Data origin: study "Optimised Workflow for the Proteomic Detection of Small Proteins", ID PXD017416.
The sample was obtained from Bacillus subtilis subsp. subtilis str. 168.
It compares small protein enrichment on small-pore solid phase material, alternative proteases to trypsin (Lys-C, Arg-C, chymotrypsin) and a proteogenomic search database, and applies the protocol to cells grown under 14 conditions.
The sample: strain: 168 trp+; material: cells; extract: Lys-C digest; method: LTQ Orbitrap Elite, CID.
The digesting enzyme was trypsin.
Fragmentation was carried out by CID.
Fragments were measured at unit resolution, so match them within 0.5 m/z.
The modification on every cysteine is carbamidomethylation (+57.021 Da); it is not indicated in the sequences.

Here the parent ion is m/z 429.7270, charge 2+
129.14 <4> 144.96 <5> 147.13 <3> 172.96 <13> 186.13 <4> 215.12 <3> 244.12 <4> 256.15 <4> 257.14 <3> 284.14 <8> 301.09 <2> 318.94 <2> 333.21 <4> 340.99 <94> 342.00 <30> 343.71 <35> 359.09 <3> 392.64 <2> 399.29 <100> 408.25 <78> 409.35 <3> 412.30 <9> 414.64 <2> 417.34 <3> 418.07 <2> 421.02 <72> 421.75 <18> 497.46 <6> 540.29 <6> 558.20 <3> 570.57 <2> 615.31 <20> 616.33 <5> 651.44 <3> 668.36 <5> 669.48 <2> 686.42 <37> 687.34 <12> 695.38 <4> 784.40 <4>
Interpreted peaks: 129.14 -> y1-H2O, 147.13 -> y1, 172.96 -> b1, 244.12 -> b2, 301.09 -> b3, 333.21 -> y2, 343.71 -> y6²⁺, 412.30 -> y3-H2O, 421.02 -> p-H2O²⁺, 615.31 -> y5, 616.33 -> y5+i, 668.36 -> y6-H2O, 686.42 -> y6, 687.34 -> y6+i, 695.38 -> b6-NH3
ID: [Carbamyl]-EAGKPWK (confidence 90%)
Mods: carbamylation on the N-terminus
Formula: C39H59N11O11
Precursor mass error: -0.1 ppm
Explained intensity: 37%
Backbone bonds with an ion: 5 of 6
Source protein: 1-pyrroline-5-carboxylate dehydrogenase (rocA, P39634)
Location: 122-128
Protein's organism: Bacillus subtilis
Measured neutral mass: 857.439 Da
Order taken from the database: K4-P5